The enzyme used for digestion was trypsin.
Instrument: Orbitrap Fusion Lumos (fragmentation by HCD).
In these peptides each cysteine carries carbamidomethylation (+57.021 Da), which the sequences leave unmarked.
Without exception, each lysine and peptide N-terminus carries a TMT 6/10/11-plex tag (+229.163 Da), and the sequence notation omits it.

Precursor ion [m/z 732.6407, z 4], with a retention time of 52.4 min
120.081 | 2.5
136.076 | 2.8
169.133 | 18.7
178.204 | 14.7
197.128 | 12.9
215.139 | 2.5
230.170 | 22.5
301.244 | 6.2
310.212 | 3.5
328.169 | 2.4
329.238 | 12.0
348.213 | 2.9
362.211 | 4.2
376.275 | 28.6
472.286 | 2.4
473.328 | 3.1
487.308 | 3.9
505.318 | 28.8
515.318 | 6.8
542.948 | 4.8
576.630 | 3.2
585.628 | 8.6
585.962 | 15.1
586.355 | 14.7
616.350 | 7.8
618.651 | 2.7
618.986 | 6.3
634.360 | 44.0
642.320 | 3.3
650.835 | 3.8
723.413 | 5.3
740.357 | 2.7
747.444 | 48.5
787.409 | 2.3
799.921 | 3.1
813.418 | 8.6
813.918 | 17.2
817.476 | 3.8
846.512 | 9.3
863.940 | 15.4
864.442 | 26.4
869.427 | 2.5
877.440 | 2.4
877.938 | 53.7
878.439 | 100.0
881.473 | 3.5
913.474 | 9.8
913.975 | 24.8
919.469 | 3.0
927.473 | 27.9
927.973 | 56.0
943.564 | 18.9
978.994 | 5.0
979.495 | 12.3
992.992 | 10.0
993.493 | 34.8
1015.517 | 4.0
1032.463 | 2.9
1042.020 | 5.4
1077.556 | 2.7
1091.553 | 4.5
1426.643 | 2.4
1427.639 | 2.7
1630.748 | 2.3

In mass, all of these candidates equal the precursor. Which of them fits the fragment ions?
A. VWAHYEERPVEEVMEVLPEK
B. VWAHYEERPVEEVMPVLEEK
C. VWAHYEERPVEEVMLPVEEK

VWAHYEERPVEEVMPVLEEK, candidate B.

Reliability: secure
Peaks accounted for: {"136.08": "Y immonium", "169.13": "int(PV-CO)", "197.13": "int(PV)", "230.17": "intact tag", "301.24": "a1", "310.21": "int(PVL)", "328.17": "int(VMP)", "329.24": "b1", "362.21": "b4²⁺", "376.28": "y1", "472.29": "y6²⁺", "487.31": "y2-H2O", "505.32": "y2", "515.32": "b2", "585.63": "b12³⁺", "585.96": "b12³⁺ 13C", "586.36": "b3", "616.35": "y3-H2O", "618.65": "b13³⁺", "634.36": "y3", "642.32": "b8-NH3²⁺", "650.84": "b8²⁺", "723.41": "b4", "747.44": "y4", "813.42": "b11²⁺", "846.51": "y5", "869.43": "b12-NH3²⁺", "877.94": "b12²⁺", "878.44": "b12²⁺ 13C", "927.47": "b13²⁺", "927.97": "b13²⁺ 13C", "943.56": "y6", "992.99": "b14²⁺", "1015.52": "b6"}